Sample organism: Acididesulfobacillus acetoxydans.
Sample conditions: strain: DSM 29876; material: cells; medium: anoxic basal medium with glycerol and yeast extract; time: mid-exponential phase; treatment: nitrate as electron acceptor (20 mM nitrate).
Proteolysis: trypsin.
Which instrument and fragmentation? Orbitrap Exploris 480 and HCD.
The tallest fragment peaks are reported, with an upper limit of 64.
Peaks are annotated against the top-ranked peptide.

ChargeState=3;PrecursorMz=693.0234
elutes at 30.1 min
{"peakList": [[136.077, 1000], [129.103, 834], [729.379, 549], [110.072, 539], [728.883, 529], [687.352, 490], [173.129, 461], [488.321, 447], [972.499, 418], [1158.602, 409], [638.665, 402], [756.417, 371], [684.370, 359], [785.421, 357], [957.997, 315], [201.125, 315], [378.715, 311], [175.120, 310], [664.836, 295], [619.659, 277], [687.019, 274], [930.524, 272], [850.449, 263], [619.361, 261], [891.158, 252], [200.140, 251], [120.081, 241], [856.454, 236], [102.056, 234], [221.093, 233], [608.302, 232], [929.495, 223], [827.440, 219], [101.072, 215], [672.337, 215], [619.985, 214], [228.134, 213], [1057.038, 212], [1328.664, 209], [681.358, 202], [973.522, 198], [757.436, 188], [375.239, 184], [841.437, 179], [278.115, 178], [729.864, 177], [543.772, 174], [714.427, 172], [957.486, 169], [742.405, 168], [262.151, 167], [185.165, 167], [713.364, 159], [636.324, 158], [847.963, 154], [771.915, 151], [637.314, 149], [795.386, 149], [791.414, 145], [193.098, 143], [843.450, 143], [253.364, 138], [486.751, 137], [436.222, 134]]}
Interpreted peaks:
* 136.077 = imm Y
* 729.379 = y12++ isotope
* 110.072 = imm H
* 728.883 = y12++
* 687.352 = precursor-NH3+++
* 173.129 = int(LS-CO)
* 488.321 = y4
* 972.499 = y8
* 638.665 = y17+++
* 756.417 = y6
* 785.421 = y13++
* 201.125 = int(LS)
* 378.715 = y6++
* 175.120 = y1
* 664.836 = y11++
* 619.659 = y16+++
* 687.019 = precursor-H2O+++
* 619.361 = y5
* 102.056 = imm E
* 221.093 = b2
* 608.302 = y10++
* 1328.664 = y11
* 375.239 = y3
* 841.437 = y14-NH3++
* 278.115 = b3
* 543.772 = y9++
* 957.486 = y17++
* 262.151 = y2
* 193.098 = a2
* 486.751 = y8++
* 436.222 = y7++
Peptide matches: {"YGGTEIKIENTDHMILSR": 0.99}
Mods: none; Molecular formula: C89H145N25O30S; Calculated monoisotopic mass: 2076.0310 Da; Precursor error: +8.4 ppm; Explained intensity: 57%; Bonds covered: 16 of 17; Protein's organism: Acididesulfobacillus acetoxydans; Residues whose order the peaks leave open: T4-E5